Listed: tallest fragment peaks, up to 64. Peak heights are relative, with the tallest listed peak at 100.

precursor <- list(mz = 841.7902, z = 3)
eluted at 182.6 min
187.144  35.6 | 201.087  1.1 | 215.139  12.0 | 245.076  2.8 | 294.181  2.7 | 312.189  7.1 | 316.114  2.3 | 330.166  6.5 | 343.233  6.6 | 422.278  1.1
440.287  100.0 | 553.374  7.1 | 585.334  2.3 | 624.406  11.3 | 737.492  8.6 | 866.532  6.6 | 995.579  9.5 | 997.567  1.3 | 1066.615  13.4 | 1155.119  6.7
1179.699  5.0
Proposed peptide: TLDEAETIKNTQLAEELALPPVK
Reliability: 99%
Formula: C111H187N27O39; Monoisotopic mass: 2522.3479 Da; Bond coverage: 12 of 22; Species: Pseudomonas putida; Neutral mass: 2522.349 Da
Interpreted peaks: 187.144 (a2); 201.087 (internal-EA); 215.139 (b2); 245.076 (internal-DE); 294.181 (internal-PPV); 316.114 (internal-DEA); 330.166 (b3); 343.233 (y3); 422.278 (y4-H2O); 440.287 (y4); 553.374 (y5); 624.406 (y6); 737.492 (y7); 866.532 (y8); 995.579 (y9); 997.567 (y18++); 1066.615 (y10); 1155.119 (y21++); 1179.699 (y11)

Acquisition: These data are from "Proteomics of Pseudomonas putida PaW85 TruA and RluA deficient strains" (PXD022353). The sample comes from Pseudomonas putida KT2440. Sample details: strain: PaW85 (KT2440 isogenic); material: whole cells; genotype: rluA deletion; medium: M9 glucose + casamino acids; time: mid-log phase. Peptides were produced with trypsin as the protease. The instrument used was LTQ Orbitrap XL.